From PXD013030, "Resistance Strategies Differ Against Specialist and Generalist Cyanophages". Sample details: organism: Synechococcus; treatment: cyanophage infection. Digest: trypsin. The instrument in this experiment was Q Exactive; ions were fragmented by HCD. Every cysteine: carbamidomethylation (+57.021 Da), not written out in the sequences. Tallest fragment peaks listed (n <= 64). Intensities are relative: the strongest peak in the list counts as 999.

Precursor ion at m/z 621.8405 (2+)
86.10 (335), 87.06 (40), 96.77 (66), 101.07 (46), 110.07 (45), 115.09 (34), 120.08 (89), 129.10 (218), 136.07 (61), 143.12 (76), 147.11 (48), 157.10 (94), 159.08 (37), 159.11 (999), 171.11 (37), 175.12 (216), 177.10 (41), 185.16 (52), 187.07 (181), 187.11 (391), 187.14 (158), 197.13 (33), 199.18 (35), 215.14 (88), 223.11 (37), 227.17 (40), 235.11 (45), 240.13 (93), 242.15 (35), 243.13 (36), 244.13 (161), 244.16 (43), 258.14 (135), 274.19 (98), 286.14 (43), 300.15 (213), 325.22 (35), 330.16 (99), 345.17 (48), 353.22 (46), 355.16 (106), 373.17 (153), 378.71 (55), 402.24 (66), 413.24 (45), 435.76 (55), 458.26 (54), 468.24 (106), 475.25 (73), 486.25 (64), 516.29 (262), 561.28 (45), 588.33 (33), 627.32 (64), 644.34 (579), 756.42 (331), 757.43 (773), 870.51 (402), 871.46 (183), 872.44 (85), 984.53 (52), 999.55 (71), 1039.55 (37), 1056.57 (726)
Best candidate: SVGELLQNQVR
Conf.: 99%
Elemental formula: C52H91N17O18
Theoretical neutral mass: 1241.6728 Da
Share of listed intensity explained: 76%
Bonds covered: 9 of 10
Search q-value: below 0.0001
Precursor neutral mass: 1241.666 Da
Residues whose order the peaks leave open: S1-V2
What each peak is:
86.10 335 L/I immonium
87.06 40 N immonium
96.77 66 ?
101.07 46 Q immonium
110.07 45 ?
115.09 34 ?
120.08 89 ?
129.10 218 int. VG-CO
136.07 61 ?
143.12 76 ?
147.11 48 ?
157.10 94 int. VG
159.08 37 int. GE-CO
159.11 999 a2
171.11 37 ?
175.12 216 y1
177.10 41 ?
185.16 52 ?
187.07 181 int. GE
187.11 391 b2
187.14 158 ?
197.13 33 ?
199.18 35 int. LL-CO
215.14 88 int. EL-CO
223.11 37 ?
227.17 40 int. LL
235.11 45 ?
240.13 93 ?
242.15 35 int. LQ
243.13 36 int. EL
244.13 161 b3
244.16 43 ?
258.14 135 ?
274.19 98 y2
286.14 43 int. VGE
300.15 213 int. GEL
325.22 35 ?
330.16 99 ?
345.17 48 a4
353.22 46 ?
355.16 106 b4-H2O
373.17 153 b4
378.71 55 ?
402.24 66 y3
413.24 45 int. GELL
435.76 55 y7^2
458.26 54 a5
468.24 106 b5-H2O
475.25 73 ?
486.25 64 b5
516.29 262 y4
561.28 45 ?
588.33 33 ?
627.32 64 y5-NH3
644.34 579 y5
756.42 331 ?
757.43 773 y6
870.51 402 y7
871.46 183 ?
872.44 85 ?
984.53 52 ?
999.55 71 y8
1039.55 37 y9-NH3
1056.57 726 y9